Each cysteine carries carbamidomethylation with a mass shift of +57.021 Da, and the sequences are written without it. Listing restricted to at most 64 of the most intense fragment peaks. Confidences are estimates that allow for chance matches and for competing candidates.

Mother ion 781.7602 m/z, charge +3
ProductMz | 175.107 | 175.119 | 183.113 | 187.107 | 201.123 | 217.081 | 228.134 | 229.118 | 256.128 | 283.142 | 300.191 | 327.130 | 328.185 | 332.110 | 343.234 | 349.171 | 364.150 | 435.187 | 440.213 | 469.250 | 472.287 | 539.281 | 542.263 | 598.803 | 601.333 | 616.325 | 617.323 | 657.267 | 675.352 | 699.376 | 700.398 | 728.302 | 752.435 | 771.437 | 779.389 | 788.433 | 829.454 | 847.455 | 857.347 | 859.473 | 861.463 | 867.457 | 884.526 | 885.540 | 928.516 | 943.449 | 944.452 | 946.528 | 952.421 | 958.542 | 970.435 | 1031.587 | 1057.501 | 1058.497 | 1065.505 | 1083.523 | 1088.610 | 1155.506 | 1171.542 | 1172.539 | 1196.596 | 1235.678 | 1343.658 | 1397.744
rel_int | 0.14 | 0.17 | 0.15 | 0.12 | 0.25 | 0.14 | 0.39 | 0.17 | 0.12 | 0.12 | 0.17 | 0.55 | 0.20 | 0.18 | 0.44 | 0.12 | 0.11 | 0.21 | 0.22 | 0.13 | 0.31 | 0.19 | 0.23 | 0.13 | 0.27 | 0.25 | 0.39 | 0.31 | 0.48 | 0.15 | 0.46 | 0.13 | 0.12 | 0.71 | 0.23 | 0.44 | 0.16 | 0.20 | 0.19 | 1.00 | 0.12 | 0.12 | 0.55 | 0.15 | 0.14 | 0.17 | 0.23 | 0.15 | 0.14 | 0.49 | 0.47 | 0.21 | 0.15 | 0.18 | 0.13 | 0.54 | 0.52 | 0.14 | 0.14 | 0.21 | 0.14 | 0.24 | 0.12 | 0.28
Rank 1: ATFDISLVVPNDLVALSNMPVK
Estimated probability: 90%
PTMs: none; Formula: C106H175N25O32S; Precursor mass error: +1.4 ppm; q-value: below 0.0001
Assignments:
300.191 int SLV
327.130 int PND
328.185 int DLV
343.234 y3
364.150 int TFD
435.187 b4
440.213 int PNDL
539.281 int PNDLV
675.352 y6
699.376 y13++
788.433 y7
847.455 b8
859.473 y8
928.516 b9-H2O
946.528 b9
958.542 y9
1397.744 y13

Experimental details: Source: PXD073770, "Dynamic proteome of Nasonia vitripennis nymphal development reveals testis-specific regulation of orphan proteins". Taxonomy: Nasonia vitripennis. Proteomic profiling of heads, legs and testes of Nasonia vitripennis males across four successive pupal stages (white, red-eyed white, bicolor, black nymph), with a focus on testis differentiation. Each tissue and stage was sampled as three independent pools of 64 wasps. Digestion enzyme: trypsin. Mass spectrometer used: Q Exactive HF.